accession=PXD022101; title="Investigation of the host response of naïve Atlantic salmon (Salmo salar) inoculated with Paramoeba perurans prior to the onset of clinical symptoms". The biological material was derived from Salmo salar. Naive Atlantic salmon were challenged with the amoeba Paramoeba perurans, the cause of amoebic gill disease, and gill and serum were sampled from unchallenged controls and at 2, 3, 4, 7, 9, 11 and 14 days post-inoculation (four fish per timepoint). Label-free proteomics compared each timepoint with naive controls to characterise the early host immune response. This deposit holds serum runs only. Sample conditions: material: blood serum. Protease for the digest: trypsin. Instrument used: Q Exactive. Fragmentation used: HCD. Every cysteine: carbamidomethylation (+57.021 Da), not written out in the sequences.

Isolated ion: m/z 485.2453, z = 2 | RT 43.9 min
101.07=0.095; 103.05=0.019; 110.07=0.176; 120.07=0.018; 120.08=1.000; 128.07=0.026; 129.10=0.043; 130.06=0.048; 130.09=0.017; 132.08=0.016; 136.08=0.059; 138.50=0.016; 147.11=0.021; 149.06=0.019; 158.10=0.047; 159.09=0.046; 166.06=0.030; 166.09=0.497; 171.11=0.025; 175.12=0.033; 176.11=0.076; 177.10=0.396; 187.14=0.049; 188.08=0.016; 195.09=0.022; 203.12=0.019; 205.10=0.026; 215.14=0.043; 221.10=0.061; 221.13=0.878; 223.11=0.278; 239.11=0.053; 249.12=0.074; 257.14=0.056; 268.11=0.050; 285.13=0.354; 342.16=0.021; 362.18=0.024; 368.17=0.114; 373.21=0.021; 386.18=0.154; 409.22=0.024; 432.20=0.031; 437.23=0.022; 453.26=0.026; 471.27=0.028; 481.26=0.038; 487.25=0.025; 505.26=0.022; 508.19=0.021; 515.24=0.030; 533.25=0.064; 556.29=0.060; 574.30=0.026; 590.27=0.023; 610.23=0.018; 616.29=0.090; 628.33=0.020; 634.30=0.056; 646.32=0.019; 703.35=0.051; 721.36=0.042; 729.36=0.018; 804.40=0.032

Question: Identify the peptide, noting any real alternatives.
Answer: TFFHTIGF
Probability: 99%
Other contenders: nothing close

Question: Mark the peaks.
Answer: y1 (166.09), y2 (223.11), y5 (574.30), y6 (721.36), b2 (249.12), b4 (533.25), b5 (634.30), b7 (804.40), y2-H2O (205.10), y5-H2O (556.29), y6-H2O (703.35), b4-H2O (515.24), b5-H2O (616.29), b6-H2O (729.36), a2 (221.13), a4 (505.26), int(IG) (171.11), int(TI-CO) (187.14), int(TI) (215.14), int(HT-H2O) (221.10), int(HT) (239.11), int(FH-CO) (257.14), int(FH) (285.13), int(FHT-H2O) (368.17), int(FHT) (386.18), int(FFH) (432.20), imm(H) (110.07), imm(F) (120.08)

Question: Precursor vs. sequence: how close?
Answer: Calculation gives m/z 485.2451, hence an error of +0.5 ppm.

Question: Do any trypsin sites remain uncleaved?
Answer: None present.

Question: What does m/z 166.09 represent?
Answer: m/z 166.09 is labelled y1, which refers to the last residue (F), charge 1+.